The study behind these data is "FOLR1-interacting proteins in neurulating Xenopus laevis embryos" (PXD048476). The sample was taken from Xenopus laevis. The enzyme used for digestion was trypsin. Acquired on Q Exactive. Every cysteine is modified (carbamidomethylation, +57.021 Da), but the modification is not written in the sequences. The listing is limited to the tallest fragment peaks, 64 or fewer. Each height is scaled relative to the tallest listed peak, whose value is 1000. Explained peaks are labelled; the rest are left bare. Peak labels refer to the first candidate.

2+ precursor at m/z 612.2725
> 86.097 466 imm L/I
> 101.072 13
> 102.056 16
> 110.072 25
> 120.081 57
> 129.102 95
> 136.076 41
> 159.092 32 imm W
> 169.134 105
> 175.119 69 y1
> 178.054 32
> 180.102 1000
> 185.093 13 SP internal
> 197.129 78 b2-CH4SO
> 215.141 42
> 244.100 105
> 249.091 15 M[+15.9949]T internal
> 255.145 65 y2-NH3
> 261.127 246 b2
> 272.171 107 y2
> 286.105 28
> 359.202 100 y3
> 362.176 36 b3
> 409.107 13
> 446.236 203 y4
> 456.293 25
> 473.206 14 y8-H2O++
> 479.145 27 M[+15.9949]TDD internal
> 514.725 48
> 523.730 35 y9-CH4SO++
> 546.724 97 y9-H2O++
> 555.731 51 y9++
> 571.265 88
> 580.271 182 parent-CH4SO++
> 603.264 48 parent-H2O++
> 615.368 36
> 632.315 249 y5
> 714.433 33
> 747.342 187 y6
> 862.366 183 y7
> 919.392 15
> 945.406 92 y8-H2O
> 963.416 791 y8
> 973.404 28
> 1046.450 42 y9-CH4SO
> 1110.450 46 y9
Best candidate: LM[+15.9949]TDDWSSPR
Estimated confidence: confident
Other possibilities: none in contention
Mods: oxidation on M2
Molecular formula: C51H78N14O19S
Precursor error: +1.3 ppm
Explained intensity: 65%
Cleavages seen: 9 of 9
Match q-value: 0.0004
Stretches of unproven order: none